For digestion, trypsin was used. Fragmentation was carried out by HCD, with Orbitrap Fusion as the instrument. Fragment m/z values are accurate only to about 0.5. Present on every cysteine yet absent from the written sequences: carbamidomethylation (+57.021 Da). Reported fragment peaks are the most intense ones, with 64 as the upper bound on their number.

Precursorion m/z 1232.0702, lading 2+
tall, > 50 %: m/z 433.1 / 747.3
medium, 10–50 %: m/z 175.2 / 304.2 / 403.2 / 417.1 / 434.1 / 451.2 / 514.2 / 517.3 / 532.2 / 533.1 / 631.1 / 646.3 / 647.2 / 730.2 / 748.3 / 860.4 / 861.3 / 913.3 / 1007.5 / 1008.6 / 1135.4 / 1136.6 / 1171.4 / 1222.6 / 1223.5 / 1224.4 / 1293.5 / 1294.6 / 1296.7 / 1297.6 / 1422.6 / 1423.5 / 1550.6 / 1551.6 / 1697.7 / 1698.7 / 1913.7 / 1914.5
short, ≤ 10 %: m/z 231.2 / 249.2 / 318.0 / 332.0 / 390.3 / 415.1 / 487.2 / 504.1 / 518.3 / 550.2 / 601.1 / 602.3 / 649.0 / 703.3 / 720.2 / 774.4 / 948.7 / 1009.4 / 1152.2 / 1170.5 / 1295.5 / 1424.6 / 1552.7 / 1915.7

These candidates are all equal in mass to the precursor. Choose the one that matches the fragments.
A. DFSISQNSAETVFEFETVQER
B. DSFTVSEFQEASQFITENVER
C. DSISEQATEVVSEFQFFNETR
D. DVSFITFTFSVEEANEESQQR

Candidate B, DSFTVSEFQEASQFITENVER.

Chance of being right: 99%
Peak labels: 175.2: y1, 304.2: y2, 332.0: b3-H2O, 403.2: y3, 433.1: b4-H2O, 434.1: b4-H2O iso1, 451.2: b4, 517.3: y4, 518.3: y4 iso1, 532.2: b5-H2O, 533.1: b5-H2O iso1, 550.2: b5, 646.3: y5, 647.2: y5 iso1, 730.2: y6-NH3, 747.3: y6, 748.3: y6 iso1, 860.4: y7, 861.3: y7 iso1, 913.3: b8, 1007.5: y8, 1008.6: y8 iso1, 1135.4: y9, 1152.2: b10-H2O, 1170.5: b10, 1222.6: y10, 1293.5: y11, 1294.6: y11 iso1, 1422.6: y12, 1423.5: y12 iso1, 1550.6: y13, 1551.6: y13 iso1, 1697.7: y14, 1913.7: y16, 1914.5: y16 iso1